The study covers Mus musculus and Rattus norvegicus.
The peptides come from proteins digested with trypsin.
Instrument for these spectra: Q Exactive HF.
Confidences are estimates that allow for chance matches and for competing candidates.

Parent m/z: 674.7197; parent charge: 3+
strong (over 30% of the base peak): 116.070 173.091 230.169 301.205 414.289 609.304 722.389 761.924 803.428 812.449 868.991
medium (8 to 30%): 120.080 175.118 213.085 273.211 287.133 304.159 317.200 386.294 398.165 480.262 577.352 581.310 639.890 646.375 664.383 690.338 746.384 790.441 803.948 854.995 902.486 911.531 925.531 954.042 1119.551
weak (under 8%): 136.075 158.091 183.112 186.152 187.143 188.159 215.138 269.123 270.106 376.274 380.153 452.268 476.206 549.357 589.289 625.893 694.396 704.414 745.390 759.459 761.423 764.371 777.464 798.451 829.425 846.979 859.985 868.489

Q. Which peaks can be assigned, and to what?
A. y1 at 116.070; y2 at 173.091; intact tag at 230.169; b12^2+ at 868.991; b11^2+ at 812.449; b10^2+ at 761.924; b1 at 301.205; b2 at 414.289; b13^2+ at 925.531; b4 at 664.383; b3 at 577.352; a1 at 273.211; b14^2+ at 954.042; a2 at 386.294; b4-H2O at 646.375; b8^2+ at 639.890; b12-H2O^2+ at 859.985; int TI-CO at 187.143; immonium Y at 136.075; b9^2+ at 704.414; a3 at 549.357; int TI at 215.138; b5 at 777.464; b5-H2O at 759.459

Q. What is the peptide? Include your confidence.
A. (+229.16)-ALYSLGSK(+229.16)EDTILGP
Estimated confidence: very high, 99%
Close rivals: nothing close